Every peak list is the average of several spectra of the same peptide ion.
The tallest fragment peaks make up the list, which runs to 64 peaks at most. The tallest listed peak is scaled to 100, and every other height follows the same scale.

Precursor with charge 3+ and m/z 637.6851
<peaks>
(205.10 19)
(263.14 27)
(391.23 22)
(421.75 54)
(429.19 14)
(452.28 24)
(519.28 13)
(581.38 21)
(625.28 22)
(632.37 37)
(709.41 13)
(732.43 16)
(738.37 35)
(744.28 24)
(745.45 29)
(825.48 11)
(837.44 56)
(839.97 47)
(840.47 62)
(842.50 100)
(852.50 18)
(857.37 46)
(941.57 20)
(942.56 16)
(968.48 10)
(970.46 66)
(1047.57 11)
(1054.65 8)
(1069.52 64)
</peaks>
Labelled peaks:
263.14 y2 +PF
391.23 y3 +K
519.28 y4 +Q
632.37 y5 +L
745.45 y6 +I
842.50 y7 +P
421.75 y7(2+)
941.57 y8 +V
1054.65 y9 +L
839.97 y15(2+)
744.28 b7
857.37 b8 +L
429.19 b8(2+)
970.46 b9 +L
1069.52 b10 +V
825.48 y7-NH3
205.10 a2
452.28 int PILQ
840.47 y15(2+) iso1
942.56 y8 iso1
Best candidate: TMSEGTHLLVPILQKPF
How sure: almost certain, 99%
Next best: none
PTMs: none
Calculated monoisotopic mass: 1910.0336 Da
Intensity explained: 78%
Cleavages seen: 10 of 16

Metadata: Origin (species): Zea mays. The fragments were produced by CID.